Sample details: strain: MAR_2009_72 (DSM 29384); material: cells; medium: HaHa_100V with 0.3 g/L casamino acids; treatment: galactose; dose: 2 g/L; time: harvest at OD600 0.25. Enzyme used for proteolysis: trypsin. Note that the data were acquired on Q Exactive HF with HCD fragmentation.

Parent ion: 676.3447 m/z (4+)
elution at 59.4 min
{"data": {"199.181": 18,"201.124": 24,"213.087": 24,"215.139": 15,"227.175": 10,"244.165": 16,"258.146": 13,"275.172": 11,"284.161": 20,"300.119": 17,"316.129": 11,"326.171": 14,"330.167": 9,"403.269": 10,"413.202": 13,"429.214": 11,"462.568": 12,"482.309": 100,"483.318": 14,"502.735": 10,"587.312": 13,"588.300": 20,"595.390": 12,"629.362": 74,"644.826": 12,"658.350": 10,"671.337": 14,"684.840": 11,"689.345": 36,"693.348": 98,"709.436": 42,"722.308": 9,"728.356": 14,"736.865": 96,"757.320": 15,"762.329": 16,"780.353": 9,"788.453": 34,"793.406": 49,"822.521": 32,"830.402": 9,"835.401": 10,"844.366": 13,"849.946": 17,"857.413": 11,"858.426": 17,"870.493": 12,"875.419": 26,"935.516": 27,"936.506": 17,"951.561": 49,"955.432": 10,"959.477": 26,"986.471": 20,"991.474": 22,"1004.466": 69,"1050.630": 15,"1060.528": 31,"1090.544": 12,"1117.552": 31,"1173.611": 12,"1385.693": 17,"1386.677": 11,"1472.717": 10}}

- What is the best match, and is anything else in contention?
  SSDKGLTWEIISPDLTTNDPEKQK [0.99]

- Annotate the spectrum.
  275.172 y2; 403.269 y3; 629.362 y5; 858.426 y7; 959.477 y8; 1060.528 y9; 1173.611 y10; 587.312 y10^2; 644.826 y11^2; 1385.693 y12; 693.348 y12^2; 462.568 y12^3; 1472.717 y13; 736.865 y13^2; 793.406 y14^2; 849.946 y15^2; 588.300 b6; 689.345 b7; 875.419 b8; 1004.466 b9; 502.735 b9^2; 1117.552 b10; 258.146 y2-NH3; 684.840 y12-NH3^2; 728.356 y13-NH3^2; 671.337 b7-H2O; 857.413 b8-H2O; 429.214 b8-H2O^2; 199.181 II-CO internal; 201.124 IS internal; 213.087 PD internal; 215.139 LT internal; 227.175 II internal; 300.119 SPD internal; 316.129 WE internal; 326.171 PDL internal; 330.167 DLT internal; 413.202 ISPD internal

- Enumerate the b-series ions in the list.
  b6, b7, b8, b9 and b10.

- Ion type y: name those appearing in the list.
  y2, y3, y5, y7, y8, y9, y10, y11, y12, y13, y14 and y15.

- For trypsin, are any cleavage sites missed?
  Missed after K4 and K22; count 2.